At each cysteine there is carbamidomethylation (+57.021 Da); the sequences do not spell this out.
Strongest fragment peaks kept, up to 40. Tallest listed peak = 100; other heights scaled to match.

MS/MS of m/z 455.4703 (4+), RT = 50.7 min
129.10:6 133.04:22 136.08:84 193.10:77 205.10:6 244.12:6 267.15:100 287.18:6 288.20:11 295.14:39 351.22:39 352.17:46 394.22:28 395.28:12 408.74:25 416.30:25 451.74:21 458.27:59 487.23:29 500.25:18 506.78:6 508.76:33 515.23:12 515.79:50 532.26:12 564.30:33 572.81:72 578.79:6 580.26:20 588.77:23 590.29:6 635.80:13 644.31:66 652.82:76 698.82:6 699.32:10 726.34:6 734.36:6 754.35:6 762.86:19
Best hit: FFGYCNDVDRELRK - 0.99
PTMs: only the fixed ones
Calculated monoisotopic mass: 1817.8519 Da
Precursor mass error: +0.1 ppm
Share of listed intensity explained: 74%
From protein: COX assembly mitochondrial protein 2 homolog (CMC2, Q9NRP2)
Observed mass: 1817.852 Da
Order not fixed by the main ion series: R10-E11, L12-K14
Annotated peaks:
- 129.10: y1-H2O
- 133.04: imm C(cam)
- 136.08: imm Y
- 205.10: int(FG)
- 267.15: a2
- 295.14: b2
- 351.22: y5++
- 352.17: b3
- 408.74: y6++
- 416.30: y3
- 458.27: y7++
- 487.23: a4
- 500.25: int(VDRE)
- 506.78: y8-H2O++
- 515.23: b4
- 515.79: y8++
- 564.30: y9-NH3++
- 572.81: y9++
- 644.31: y10-NH3++
- 652.82: y10++
- 734.36: y11++
- 754.35: y12-NH3++
- 762.86: y12++

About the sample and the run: In terms of species, the sample is from Homo sapiens. Conditions of this sample: strain: U2OS; extract: His10-SUMO-2 conjugate purification (denaturing). The proteins underwent trypsin digestion. Fragmentation by HCD.